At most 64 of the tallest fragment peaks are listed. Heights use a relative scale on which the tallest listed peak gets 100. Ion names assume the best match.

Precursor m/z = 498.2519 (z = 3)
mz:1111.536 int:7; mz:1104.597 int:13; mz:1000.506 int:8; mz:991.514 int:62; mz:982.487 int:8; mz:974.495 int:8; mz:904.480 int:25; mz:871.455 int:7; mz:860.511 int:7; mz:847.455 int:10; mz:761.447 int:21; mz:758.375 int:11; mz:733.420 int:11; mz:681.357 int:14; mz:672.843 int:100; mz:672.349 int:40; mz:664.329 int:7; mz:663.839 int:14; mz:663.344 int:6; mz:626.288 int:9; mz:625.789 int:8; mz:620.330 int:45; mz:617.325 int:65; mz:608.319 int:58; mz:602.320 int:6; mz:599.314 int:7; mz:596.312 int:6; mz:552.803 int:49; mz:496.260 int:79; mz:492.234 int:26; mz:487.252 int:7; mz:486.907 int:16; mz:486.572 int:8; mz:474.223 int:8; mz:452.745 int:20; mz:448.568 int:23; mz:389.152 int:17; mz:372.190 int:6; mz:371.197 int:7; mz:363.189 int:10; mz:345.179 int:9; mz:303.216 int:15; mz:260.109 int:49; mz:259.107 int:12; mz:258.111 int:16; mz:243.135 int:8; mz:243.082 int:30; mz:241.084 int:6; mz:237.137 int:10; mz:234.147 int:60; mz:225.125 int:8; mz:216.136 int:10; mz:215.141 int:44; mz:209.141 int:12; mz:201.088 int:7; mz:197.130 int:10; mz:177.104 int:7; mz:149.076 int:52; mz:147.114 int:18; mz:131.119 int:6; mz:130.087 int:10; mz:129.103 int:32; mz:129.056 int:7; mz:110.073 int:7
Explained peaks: 129.103 [y1-H2O]; 130.087 [y1-NH3]; 147.114 [y1]; 215.141 [internal-EL-CO]; 216.136 [y2-H2O]; 225.125 [internal-EL-H2O]; 234.147 [y2]; 243.082 [b2-NH3]; 243.135 [internal-EL]; 258.111 [internal-QE]; 259.107 [internal-SGN]; 260.109 [b2]; 345.179 [y3-H2O]; 363.189 [y3]; 371.197 [internal-QEL]; 372.190 [internal-LSGN]; 389.152 [b3]; 452.745 [y8++]; 474.223 [y4-H2O]; 487.252 [y9-H2O++]; 492.234 [y4]; 496.260 [y9++]; 552.803 [y10++]; 602.320 [y5-H2O]; 608.319 [y11-H2O++]; 617.325 [y11++]; 620.330 [y5]; 672.349 [y12-H2O++]; 672.843 [y12-NH3++]; 681.357 [y12++]; 733.420 [y6]; 847.455 [y7]; 904.480 [y8]; 974.495 [y9-NH3]; 991.514 [y9]; 1104.597 [y10]
Putative peptide: MQELSGNIKEESK
Conf.: confident
Formula: C61H105N17O24S; Theoretical neutral mass: 1491.7239 Da; Precursor mass error: +6.7 ppm; Matched intensity: 76%; From protein: Coiled-coil domain-containing protein 102B (CCDC102B, Q68D86); Protein positions: 324-336; Organism: Homo sapiens; Order taken from the database: none

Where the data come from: Sample: Homo sapiens. Frag. method: HCD.